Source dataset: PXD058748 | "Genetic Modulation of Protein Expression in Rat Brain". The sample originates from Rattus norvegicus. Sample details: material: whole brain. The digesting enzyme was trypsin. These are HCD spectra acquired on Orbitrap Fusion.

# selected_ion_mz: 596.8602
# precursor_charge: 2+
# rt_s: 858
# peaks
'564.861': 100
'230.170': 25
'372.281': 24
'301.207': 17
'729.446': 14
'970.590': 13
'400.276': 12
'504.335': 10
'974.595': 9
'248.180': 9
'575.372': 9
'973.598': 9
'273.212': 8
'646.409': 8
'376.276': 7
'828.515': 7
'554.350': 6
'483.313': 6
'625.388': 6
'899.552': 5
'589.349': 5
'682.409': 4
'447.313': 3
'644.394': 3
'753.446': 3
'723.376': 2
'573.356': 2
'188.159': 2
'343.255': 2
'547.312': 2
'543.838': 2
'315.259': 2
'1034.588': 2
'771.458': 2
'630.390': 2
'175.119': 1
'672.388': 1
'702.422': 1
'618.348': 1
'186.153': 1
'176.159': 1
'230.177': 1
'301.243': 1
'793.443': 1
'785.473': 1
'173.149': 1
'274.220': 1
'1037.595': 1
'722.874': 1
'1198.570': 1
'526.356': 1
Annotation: 376.276 (y1); 447.313 (y2); 504.335 (y3); 575.372 (y4); 646.409 (y5); 793.443 (y6); 301.207 (b1); 400.276 (b2); 547.312 (b3); 618.348 (b4); 729.446 (y6-CH4SO); 828.515 (y7-CH4SO); 483.313 (b3-CH4SO); 554.350 (b4-CH4SO); 625.388 (b5-CH4SO); 682.409 (b6-CH4SO); 753.446 (b7-CH4SO); 273.212 (a1); 372.281 (a2); 564.861 (precursor-CH4SO²⁺); 230.170 (cleaved tag)
Best candidate: (+229.16)-AVM(+15.99)AAGAK(+229.16), probability 99%
Calculated mass: 1191.7051 Da
Error: +0.6 ppm
Backbone bonds with an ion: 7 of 7
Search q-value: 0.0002
Taxon: Rattus norvegicus
Stretches of unproven order: none